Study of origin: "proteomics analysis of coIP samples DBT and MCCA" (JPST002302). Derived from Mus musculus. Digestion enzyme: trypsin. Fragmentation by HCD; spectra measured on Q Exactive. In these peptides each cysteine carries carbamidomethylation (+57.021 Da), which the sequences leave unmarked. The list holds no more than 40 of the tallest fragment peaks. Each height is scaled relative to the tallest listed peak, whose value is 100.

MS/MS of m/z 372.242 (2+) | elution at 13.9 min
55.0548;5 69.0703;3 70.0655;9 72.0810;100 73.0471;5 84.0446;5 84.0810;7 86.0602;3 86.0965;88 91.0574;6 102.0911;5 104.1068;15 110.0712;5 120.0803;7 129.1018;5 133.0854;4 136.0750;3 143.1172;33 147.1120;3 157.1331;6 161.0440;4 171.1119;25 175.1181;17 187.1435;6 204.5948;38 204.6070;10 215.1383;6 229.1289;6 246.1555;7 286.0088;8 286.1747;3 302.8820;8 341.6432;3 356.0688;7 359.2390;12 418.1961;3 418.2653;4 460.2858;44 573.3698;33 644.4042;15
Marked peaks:
175.1181,y1
246.1555,y2
359.2390,y3
460.2858,y4
573.3698,y5
644.4042,y6
171.1119,b2
229.1289,y2-NH3
143.1172,a2
187.1435,int. LT-CO
215.1383,int. LT
286.1747,int. ALT
72.0810,Imm-V
86.0965,Imm-L/I
Likeliest peptide: VALTLAR
Chance of being right: 99%
Next best: n/a
Modified residues: none; Molecular formula: C33H62N10O9; Calculated mass: 742.4701 Da; Explained intensity: 69%; Backbone bonds with an ion: 6 of 6; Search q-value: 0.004; Precursor neutral mass: 742.469 Da